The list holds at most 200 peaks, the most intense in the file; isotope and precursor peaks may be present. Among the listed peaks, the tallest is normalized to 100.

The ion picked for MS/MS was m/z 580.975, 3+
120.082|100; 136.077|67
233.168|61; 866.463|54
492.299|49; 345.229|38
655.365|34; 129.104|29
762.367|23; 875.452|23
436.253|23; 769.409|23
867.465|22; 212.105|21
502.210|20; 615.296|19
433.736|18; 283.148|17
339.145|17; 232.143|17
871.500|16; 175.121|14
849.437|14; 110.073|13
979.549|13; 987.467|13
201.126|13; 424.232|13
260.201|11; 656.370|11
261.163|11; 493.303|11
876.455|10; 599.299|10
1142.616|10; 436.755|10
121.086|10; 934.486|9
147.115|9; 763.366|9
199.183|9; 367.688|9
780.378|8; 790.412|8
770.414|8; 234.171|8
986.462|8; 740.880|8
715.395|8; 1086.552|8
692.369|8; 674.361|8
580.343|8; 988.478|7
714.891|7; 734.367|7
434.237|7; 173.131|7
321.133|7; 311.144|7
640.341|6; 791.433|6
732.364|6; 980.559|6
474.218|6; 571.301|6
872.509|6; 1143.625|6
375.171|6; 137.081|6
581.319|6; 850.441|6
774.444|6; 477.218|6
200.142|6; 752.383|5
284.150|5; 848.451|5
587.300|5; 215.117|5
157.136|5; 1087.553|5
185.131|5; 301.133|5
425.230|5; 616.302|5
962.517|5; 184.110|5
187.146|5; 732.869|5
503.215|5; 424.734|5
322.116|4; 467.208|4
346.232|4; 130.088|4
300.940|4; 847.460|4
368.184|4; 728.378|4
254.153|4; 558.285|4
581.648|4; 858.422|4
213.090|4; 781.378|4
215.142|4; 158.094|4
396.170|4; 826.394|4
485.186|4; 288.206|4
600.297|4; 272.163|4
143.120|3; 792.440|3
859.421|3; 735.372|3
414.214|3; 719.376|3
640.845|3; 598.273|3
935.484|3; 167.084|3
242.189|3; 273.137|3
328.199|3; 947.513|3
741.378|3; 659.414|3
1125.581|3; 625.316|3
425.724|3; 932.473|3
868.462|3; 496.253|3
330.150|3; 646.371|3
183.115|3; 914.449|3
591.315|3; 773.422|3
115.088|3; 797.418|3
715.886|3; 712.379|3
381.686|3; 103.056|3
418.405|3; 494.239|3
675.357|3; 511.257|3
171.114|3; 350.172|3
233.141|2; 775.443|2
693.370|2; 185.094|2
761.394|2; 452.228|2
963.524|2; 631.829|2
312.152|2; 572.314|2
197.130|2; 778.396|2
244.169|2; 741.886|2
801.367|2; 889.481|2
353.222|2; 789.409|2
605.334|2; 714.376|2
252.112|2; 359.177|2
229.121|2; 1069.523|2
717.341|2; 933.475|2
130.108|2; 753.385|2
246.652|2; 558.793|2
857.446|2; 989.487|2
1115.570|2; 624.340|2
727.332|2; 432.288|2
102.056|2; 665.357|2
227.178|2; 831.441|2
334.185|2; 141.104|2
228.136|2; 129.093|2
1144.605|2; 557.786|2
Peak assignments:
175.121 → y1 +R
232.143 → y2 +G
345.229 → y3 +I
492.299 → y4 +F
246.652 → y4 2+
655.365 → y5 +Y
769.409 → y6 +N
866.463 → y7 +P
433.736 → y7 2+
979.549 → y8 +L
1142.616 → y9 +Y
640.341 → y10 2+ +H
740.880 → y12 2+ +SN
797.418 → y13 2+ +I
261.163 → b2 +FI
599.299 → b5 +SNH
762.367 → b6 +Y
381.686 → b6 2+
875.452 → b7 +L
1086.552 → b9 +PN
625.316 → b10 2+ +Y
158.094 → y1-NH3
215.117 → y2-NH3
328.199 → y3-NH3
752.383 → y6-NH3
849.437 → y7-NH3
962.517 → y8-NH3
1125.581 → y9-NH3
631.829 → y10-NH3 2+
732.364 → y12-NH3 2+
857.446 → b7-H2O
858.422 → b7-NH3
1069.523 → b9-NH3
233.168 → a2
734.367 → a6
847.460 → a7
143.120 → internal IG-CO
171.114 → internal IG
173.131 → internal IS-CO
183.115 → internal IS-H2O
184.110 → internal PN-CO
201.126 → internal IS
212.105 → internal PN
252.112 → internal NH
273.137 → internal HY-CO
283.148 → internal YF-CO
301.133 → internal HY
311.144 → internal YF
321.133 → internal SNH-H2O
339.145 → internal SNH
375.171 → internal PNY
452.228 → internal ISNH
502.210 → internal SNHY
110.073 → immonium H
120.082 → immonium F
136.077 → immonium Y
121.086 → immonium F isotope
137.081 → immonium Y isotope
234.171 → a2 isotope
284.150 → internal YF-CO isotope
346.232 → y3 isotope
434.237 → y7 2+ isotope
493.303 → y4 isotope
503.215 → internal SNHY isotope
600.297 → b5 isotope
640.845 → y10 2+ isotope
656.370 → y5 isotope
732.869 → y12-NH3 2+ isotope
735.372 → a6 isotope
741.378 → y12 2+ isotope
741.886 → y12 2+ 2nd isotope
753.385 → y6-NH3 isotope
763.366 → b6 isotope
770.414 → y6 isotope
850.441 → y7-NH3 isotope
859.421 → b7-NH3 isotope
867.465 → y7 isotope
868.462 → y7 2nd isotope
876.455 → b7 isotope
963.524 → y8-NH3 isotope
980.559 → y8 isotope
1087.553 → b9 isotope
1143.625 → y9 isotope
Suggested sequence: FISNHYLPNYFIGR (high, 99%)
Molecular formula: C84H117N21O20 | Share of listed intensity explained: 64% | Order taken from the database: S3-N4

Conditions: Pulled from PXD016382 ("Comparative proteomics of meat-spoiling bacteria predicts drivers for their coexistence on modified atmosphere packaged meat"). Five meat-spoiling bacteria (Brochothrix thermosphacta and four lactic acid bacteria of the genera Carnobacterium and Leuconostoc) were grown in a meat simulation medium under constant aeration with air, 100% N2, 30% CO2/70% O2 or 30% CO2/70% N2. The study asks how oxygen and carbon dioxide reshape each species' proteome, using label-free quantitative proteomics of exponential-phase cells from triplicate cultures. Recorded for this sample: material: bacterial cells; medium: meat simulation medium; time: exponential growth phase. Digestion of the proteins employed trypsin. Peptides were fragmented with HCD and the spectra were recorded on Q Exactive HF-X.